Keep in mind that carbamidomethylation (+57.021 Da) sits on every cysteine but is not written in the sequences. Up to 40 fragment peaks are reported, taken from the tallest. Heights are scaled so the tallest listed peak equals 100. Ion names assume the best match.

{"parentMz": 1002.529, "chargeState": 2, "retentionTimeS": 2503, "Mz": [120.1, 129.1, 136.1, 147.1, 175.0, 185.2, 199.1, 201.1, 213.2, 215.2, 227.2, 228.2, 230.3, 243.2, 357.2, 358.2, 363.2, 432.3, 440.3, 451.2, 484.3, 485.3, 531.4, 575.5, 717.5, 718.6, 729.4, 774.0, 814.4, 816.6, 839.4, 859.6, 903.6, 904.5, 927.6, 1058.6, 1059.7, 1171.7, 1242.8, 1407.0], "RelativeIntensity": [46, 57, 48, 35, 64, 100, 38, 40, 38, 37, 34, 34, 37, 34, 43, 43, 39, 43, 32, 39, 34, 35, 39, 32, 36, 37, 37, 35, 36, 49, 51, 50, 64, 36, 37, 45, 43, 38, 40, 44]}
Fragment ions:
147.1,y1 +K
363.2,y3 +SE
575.5,y5 +LV
859.6,y8 +GNI
1058.6,y10 +AQ
1171.7,y11 +I
1242.8,y12 +A
129.1,b2 +GA
243.2,b3 +N
357.2,b4 +N
485.3,b5 +Q
814.4,b8-H2O
927.6,b9-H2O
215.2,a3
136.1,immonium Y
Matches:
* GANNQIYAIAQGNILVSEK isolated at M+1, high
PTMs: none
Formula: C87H143N25O29
Calculated monoisotopic mass: 2002.0484 Da
Measured neutral mass: 2003.043 Da (M+1 peak)

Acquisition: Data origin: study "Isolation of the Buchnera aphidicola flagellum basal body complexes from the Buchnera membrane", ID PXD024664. The sample was sourced from Buchnera aphidicola str. APS (Acyrthosiphon pisum). Tests a procedure to isolate flagellum basal body complexes from the membrane of the aphid endosymbiont Buchnera aphidicola. Samples were taken at five successive purification steps (lysate, pH 10, first spin, third spin, final pellet) and analysed by proteomics to follow the enrichment of flagellum-related proteins. Buchnera cells isolated from pea aphids, lysed (lysozyme, EDTA, Triton, DNase), pH 10, 5000g spins, 30,000g pellet in TET buffer; SDS-PAGE bands excised; C18 nanoLC-MS/MS on Orbitrap Fusion, HCD; SEQUEST/Proteome Discoverer. The sample: strain: APS (symbiont of Acyrthosiphon pisum); material: Buchnera cells isolated from pea aphids; host: Acyrthosiphon pisum line LSR1, 4th instar. Digested with trypsin. Spectra from Orbitrap Fusion. MS2 resolution: low (0.5 m/z tolerance).